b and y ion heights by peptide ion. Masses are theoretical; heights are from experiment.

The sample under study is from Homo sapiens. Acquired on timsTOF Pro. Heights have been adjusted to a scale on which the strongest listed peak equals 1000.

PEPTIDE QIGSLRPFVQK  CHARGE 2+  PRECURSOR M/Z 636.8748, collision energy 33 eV
275.171 [1000] = y2
618.361 [877] = y5
299.171 [775] = b3
1031.600 [775] = y9
374.240 [735] = y3
774.462 [714] = y6
1144.684 [714] = y10
1126.637 [469] = b10
899.510 [224] = b8
998.578 [224] = b9

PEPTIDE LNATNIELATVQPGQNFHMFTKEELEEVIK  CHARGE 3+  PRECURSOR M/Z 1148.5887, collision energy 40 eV
890.453 [1000] = y14^2
400.219 [866] = b4
1152.570 [805] = y19^2
1495.771 [732] = y12
627.346 [598] = b6
514.262 [573] = b5
1040.518 [512] = b19^2
756.389 [476] = b7
1040.014 [451] = y17^2
1088.541 [415] = y18^2
1344.689 [402] = y23^2
609.335 [378] = y10^2
869.473 [342] = b8
947.474 [342] = y15^2
1252.628 [342] = y21^2
1288.147 [268] = y22^2
1041.557 [159] = b10
748.389 [146] = y12^2
940.510 [146] = b9
1268.684 [134] = b12
859.477 [122] = y7
1409.210 [122] = y24^2

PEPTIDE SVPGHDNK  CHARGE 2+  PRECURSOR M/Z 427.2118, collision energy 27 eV
261.156 [1000] = y2
376.183 [759] = y3
667.316 [759] = y6
570.263 [554] = y5
513.242 [482] = y4
707.311 [434] = b7

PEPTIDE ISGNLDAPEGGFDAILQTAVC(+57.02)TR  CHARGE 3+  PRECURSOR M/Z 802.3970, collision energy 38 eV
948.493 [1000] = y8
707.350 [964] = y6
835.409 [682] = y7
600.299 [382] = b6
1132.614 [255] = y10
1158.543 [245] = b12
436.197 [227] = y3
897.431 [218] = b9
606.303 [191] = y5
671.336 [182] = b7
1061.577 [182] = y9
535.266 [109] = y4
485.272 [100] = b5

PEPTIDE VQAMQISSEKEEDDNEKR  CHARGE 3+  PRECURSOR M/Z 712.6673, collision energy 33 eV
954.934 [1000] = y16^2
919.415 [393] = y15^2
228.134 [294] = b2
853.895 [291] = y14^2
733.324 [260] = y12^2
905.396 [251] = y7
1018.963 [248] = y17^2
303.214 [232] = y2
299.171 [226] = b3
789.866 [223] = y13^2
661.326 [217] = y5
738.338 [214] = b13^2
558.270 [192] = b5
689.808 [192] = y11^2
546.299 [167] = y4
581.770 [164] = y9^2
1034.438 [164] = y8
671.354 [158] = b6
1162.533 [81] = y9
432.257 [77] = y3
776.353 [77] = y6
430.212 [74] = b4

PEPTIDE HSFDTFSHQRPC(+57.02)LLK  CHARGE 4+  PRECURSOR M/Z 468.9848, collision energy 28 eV
487.194 [1000] = b4
588.241 [686] = b5
225.098 [663] = b2
372.167 [657] = b3
914.524 [604] = y7
457.766 [558] = y7^2
526.295 [541] = y8^2
630.364 [529] = y5
670.810 [494] = b11^2
569.811 [401] = y9^2
693.869 [395] = y11^2
480.204 [337] = b8^2
735.310 [314] = b6
622.284 [256] = b10^2
643.345 [233] = y10^2
786.465 [215] = y6
750.826 [203] = b12^2
544.233 [174] = b9^2
822.342 [145] = b7
533.312 [134] = y4
751.383 [134] = y12^2
373.281 [128] = y3

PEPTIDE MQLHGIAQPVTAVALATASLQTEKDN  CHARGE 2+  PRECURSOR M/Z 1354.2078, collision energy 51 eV
1346.725 [1000] = b13
505.225 [528] = y4
751.392 [472] = b7
934.448 [453] = y8
680.355 [396] = b6
1005.485 [245] = y9
1075.572 [245] = b10
376.183 [226] = y3
879.451 [189] = b8

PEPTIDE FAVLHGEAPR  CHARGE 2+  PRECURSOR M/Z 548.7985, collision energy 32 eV
529.273 [1000] = y5
666.332 [885] = y6
779.416 [509] = y7
318.181 [238] = b3
219.113 [229] = b2
343.209 [204] = y3
272.172 [142] = y2
878.484 [134] = y8
754.388 [88] = b7
472.251 [86] = y4
431.265 [81] = b4
568.324 [70] = b5
949.521 [61] = y9
825.425 [20] = b8

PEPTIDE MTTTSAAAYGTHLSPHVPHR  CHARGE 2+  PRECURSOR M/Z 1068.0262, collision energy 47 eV
522.223 [1000] = b5
742.411 [899] = y6
409.231 [848] = y3
942.527 [684] = y8
829.443 [646] = y7
1400.718 [418] = y12
735.334 [342] = b8
312.178 [316] = y2
898.398 [316] = b9
664.297 [266] = b7
508.299 [165] = y4
645.358 [139] = y5
1079.586 [139] = y9
1180.633 [139] = y10
1306.610 [139] = b13

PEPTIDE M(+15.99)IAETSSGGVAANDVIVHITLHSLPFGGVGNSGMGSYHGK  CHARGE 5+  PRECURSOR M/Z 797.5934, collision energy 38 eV
332.164 [1000] = b3
562.254 [1000] = b5
923.404 [824] = y9
547.738 [794] = y11^2
418.690 [735] = y8^2
341.193 [721] = y3
776.354 [662] = y16^2
648.310 [544] = y6
519.227 [507] = y10^2
261.127 [478] = b2
461.206 [419] = b4
850.361 [368] = b9
1226.613 [353] = y24^2
1320.574 [331] = b14
832.896 [323] = y17^2
504.257 [316] = y4
1108.549 [309] = y22^2
944.942 [294] = y19^2
1117.068 [272] = b22^2
1091.504 [265] = b12
793.340 [250] = b8
876.412 [228] = y18^2
649.286 [213] = b6
836.372 [213] = y8
591.289 [191] = y5
462.206 [184] = y9^2
654.294 [177] = y14^2
1283.155 [177] = y25^2
1020.467 [169] = b11
1037.447 [169] = y10
1094.468 [169] = y11
779.350 [162] = y7
1307.580 [96] = y14
1193.537 [81] = y12
736.318 [74] = b7

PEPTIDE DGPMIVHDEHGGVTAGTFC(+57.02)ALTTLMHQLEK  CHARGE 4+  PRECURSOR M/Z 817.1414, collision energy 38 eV
654.357 [1000] = y5
594.759 [968] = b11^2
723.328 [920] = b14^2
514.233 [810] = b5
517.298 [762] = y4
623.269 [730] = b12^2
389.239 [659] = y3
327.682 [595] = y5^2
276.155 [563] = y2
566.248 [556] = b10^2
796.402 [556] = y13^2
911.415 [556] = b18^2
672.804 [540] = b13^2
401.149 [524] = b4
991.430 [516] = b19^2
999.529 [516] = y8
722.868 [508] = y12^2
1445.648 [468] = b14
898.482 [452] = y7
1068.035 [444] = y20^2
787.357 [437] = b16^2
758.846 [428] = b15^2
837.881 [413] = b17^2
785.397 [405] = y6
910.955 [397] = y16^2
1284.698 [389] = y11
1083.491 [357] = b21^2
1213.661 [341] = y10
1100.577 [317] = y9
1011.013 [310] = y18^2
1026.949 [302] = b20^2
550.792 [270] = y9^2
1039.524 [262] = y19^2
500.268 [246] = y8^2
875.437 [238] = y15^2
1188.510 [230] = b11
865.387 [206] = b8
613.301 [198] = b6
642.853 [175] = y11^2
607.334 [167] = y10^2
994.430 [159] = b9
1375.130 [103] = b26^2
750.360 [87] = b7
1245.532 [87] = b12
270.108 [79] = b3
1131.489 [79] = b10
1444.729 [79] = y12

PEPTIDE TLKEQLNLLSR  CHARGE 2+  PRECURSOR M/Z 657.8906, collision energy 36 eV
343.234 [1000] = b3
375.235 [974] = y3
1100.642 [869] = y9
488.319 [697] = y4
972.547 [619] = y8
602.362 [553] = y5
715.446 [447] = y6
843.505 [355] = y7
472.277 [329] = b4

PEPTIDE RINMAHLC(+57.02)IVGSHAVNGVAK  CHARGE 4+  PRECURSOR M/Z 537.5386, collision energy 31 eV
586.313 [1000] = b5
498.747 [936] = b8^2
604.823 [667] = b10^2
362.190 [509] = b6^2
488.283 [485] = y5
218.150 [474] = y2
470.254 [421] = y10^2
384.235 [368] = b3
555.289 [363] = b9^2
633.334 [357] = b11^2
723.372 [345] = b6
515.276 [333] = b4
676.850 [298] = b12^2
795.447 [298] = y8
398.227 [275] = y8^2
887.454 [251] = b16^2
658.388 [240] = y7
1352.693 [240] = b12
270.192 [211] = b2
587.351 [152] = y6
836.456 [152] = b7
996.487 [152] = b8
1151.653 [123] = y12
418.732 [117] = b7^2
317.218 [58] = y3
939.501 [58] = y10
1560.789 [58] = b14

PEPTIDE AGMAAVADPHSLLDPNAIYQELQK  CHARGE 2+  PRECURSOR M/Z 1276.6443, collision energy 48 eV
687.313 [1000] = b8
1203.637 [753] = y10
501.249 [742] = b6
517.298 [387] = y4
402.181 [247] = b5
645.357 [108] = y5
1431.748 [108] = y12